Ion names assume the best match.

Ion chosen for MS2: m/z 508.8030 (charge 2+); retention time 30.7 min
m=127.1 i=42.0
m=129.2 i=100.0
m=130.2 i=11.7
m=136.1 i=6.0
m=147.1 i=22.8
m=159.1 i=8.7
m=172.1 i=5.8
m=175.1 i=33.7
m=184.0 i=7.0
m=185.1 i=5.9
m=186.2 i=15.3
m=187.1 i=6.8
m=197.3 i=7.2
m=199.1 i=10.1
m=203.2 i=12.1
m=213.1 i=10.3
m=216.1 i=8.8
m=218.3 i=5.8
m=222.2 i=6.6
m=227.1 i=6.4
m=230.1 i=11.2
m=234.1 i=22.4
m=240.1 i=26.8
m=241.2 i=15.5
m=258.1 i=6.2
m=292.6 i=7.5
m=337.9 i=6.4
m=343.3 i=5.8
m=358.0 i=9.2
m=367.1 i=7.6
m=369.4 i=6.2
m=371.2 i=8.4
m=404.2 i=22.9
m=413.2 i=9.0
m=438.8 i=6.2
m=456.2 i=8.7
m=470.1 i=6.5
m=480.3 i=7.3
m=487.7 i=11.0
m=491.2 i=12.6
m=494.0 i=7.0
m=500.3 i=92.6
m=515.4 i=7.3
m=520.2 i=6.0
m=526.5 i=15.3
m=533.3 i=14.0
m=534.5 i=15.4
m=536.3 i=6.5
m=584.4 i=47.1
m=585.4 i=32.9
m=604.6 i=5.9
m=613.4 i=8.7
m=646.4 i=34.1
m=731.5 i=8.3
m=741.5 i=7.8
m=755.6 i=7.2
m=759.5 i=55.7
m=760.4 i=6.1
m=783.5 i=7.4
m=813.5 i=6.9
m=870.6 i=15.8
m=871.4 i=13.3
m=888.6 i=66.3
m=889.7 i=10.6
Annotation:
m/z 147.1: y1 +K
m/z 234.1: y2 +S
m/z 404.2: y4 +GL
m/z 533.3: y5 +E
m/z 646.4: y6 +L
m/z 759.5: y7 +L
m/z 888.6: y8 +E
m/z 258.1: b2 +KE
m/z 371.2: b3 +L
m/z 613.4: b5 +LE
m/z 783.5: b7 +GL
m/z 870.6: b8 +S
m/z 129.2: y1-H2O
m/z 216.1: y2-H2O
m/z 515.4: y5-H2O
m/z 741.5: y7-H2O
m/z 240.1: b2-H2O
m/z 230.1: a2
m/z 343.3: a3
m/z 760.4: y7 13C
m/z 889.7: y8 13C
Top candidate: KELLEGLSK
Reliability: near certain
Also possible: none
Chemical formula: C45H81N11O15; Theoretical neutral mass: 1015.5914 Da; Intensity explained: 45%; Bond coverage: 7 of 8; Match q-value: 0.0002; Measured neutral mass: 1015.591 Da; Stretches of unproven order: G6-L7

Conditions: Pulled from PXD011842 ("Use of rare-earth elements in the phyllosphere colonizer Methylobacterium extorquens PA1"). Sample origin: Methylorubrum extorquens PA1. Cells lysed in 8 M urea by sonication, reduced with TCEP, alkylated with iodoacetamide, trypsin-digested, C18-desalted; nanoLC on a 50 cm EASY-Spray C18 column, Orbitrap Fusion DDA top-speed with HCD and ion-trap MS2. Sample details: strain: PA1; material: bacterial cells. The digest was prepared with trypsin. Data were collected with HCD fragmentation on Orbitrap Fusion. Fragments were measured at unit resolution, so match them within 0.5 m/z.